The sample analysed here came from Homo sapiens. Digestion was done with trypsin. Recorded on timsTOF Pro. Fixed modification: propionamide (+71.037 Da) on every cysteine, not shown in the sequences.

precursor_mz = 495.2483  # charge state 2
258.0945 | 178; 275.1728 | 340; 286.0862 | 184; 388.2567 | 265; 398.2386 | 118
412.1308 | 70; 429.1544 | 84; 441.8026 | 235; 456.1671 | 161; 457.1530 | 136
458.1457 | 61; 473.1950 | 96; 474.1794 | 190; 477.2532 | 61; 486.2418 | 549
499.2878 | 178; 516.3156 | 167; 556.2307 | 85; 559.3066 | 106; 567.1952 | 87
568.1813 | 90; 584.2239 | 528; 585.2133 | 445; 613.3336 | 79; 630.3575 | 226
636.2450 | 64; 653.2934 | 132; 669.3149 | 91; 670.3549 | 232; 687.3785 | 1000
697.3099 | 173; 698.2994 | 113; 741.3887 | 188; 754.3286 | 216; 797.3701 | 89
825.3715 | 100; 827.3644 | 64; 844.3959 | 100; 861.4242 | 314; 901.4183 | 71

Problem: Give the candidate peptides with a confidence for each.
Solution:
1) QCGNQIGAK, probability 99%

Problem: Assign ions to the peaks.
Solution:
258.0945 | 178 [n/a]; 275.1728 | 340 [y3]; 286.0862 | 184 [b2-NH3]; 388.2567 | 265 [y4]; 398.2386 | 118 [n/a]
412.1308 | 70 [n/a]; 429.1544 | 84 [n/a]; 441.8026 | 235 [n/a]; 456.1671 | 161 [b4-H2O]; 457.1530 | 136 [b4-NH3]
458.1457 | 61 [n/a]; 473.1950 | 96 [n/a]; 474.1794 | 190 [b4]; 477.2532 | 61 [n/a]; 486.2418 | 549 [precursor-H2O 2+]
499.2878 | 178 [y5-NH3]; 516.3156 | 167 [y5]; 556.2307 | 85 [n/a]; 559.3066 | 106 [n/a]; 567.1952 | 87 [n/a]
568.1813 | 90 [n/a]; 584.2239 | 528 [b5-H2O]; 585.2133 | 445 [b5-NH3]; 613.3336 | 79 [y6-NH3]; 630.3575 | 226 [y6]
636.2450 | 64 [n/a]; 653.2934 | 132 [n/a]; 669.3149 | 91 [n/a]; 670.3549 | 232 [y7-NH3]; 687.3785 | 1000 [y7]
697.3099 | 173 [b6-H2O]; 698.2994 | 113 [b6-NH3]; 741.3887 | 188 [n/a]; 754.3286 | 216 [b7-H2O]; 797.3701 | 89 [n/a]
825.3715 | 100 [b8-H2O]; 827.3644 | 64 [n/a]; 844.3959 | 100 [y8-NH3]; 861.4242 | 314 [y8]; 901.4183 | 71 [n/a]

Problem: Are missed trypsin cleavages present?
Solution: No, none.

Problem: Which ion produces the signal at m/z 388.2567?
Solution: m/z 388.2567 represents y4, namely the last 4 residues (IGAK), charge 1+.

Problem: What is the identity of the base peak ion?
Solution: The ion y7 gives the peak at m/z 687.3785; it corresponds to the last 7 residues (GNQIGAK), charge 1+.

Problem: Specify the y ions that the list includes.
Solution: y3, y4, y5, y6, y7 and y8.